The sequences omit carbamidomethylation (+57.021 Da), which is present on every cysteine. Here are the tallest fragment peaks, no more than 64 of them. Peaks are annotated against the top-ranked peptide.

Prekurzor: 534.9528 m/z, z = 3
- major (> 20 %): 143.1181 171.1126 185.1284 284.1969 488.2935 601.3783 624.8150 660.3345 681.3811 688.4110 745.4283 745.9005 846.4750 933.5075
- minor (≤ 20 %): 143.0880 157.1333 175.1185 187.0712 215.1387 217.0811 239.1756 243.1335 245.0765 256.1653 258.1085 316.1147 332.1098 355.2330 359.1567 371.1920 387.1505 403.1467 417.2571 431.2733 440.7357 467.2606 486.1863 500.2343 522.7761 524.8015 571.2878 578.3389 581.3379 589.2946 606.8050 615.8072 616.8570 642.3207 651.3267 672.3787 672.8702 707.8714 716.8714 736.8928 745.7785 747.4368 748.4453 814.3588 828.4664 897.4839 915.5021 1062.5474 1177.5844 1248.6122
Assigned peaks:
175.1185  y1 +R
417.2571  y2 +K[+114.0429]
488.2935  y3 +A
601.3783  y4 +I
688.4110  y5 +S
745.4283  y6 +G
846.4750  y7 +T
933.5075  y8 +S
467.2606  y8²⁺
1062.5474  y9 +E
1177.5844  y10 +D
589.2946  y10²⁺
1248.6122  y11 +A
624.8150  y11²⁺
660.3345  y12²⁺ +A
716.8714  y13²⁺ +L
171.1126  b2 +GI
284.1969  b3 +L
355.2330  b4 +A
828.4664  y7-H2O
915.5021  y8-H2O
522.7761  y9-H2O²⁺
615.8072  y11-H2O²⁺
651.3267  y12-H2O²⁺
707.8714  y13-H2O²⁺
143.1181  a2
157.1333  internal LA-CO
185.1284  internal LA
187.0712  internal AD
217.0811  internal ES
245.0765  internal DE
256.1653  internal LAA
258.1085  internal AAD
316.1147  internal ADE
332.1098  internal DES
371.1920  internal LAAD
387.1505  internal AADE
403.1467  internal ADES
Top hit: GILAADESTGSIAK[+114.0429]R
P(correct): 0.99
PTMs: a diglycine remnant of ubiquitin on K14; Elemental formula: C66H115N21O25; Explained intensity: 80%; Bond coverage: 13 of 14; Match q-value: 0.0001; Residues whose order the peaks leave open: G1-I2

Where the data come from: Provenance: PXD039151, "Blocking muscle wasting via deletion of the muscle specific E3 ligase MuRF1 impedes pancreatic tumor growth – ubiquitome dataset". The sample was prepared from Mus musculus. Sample details: material: tibialis anterior muscle (pooled); extract: diGly (K-ε-GG) ubiquitin remnant peptide enrichment. Digestion enzyme: trypsin. Spectra were recorded on Orbitrap Fusion Lumos using HCD fragmentation.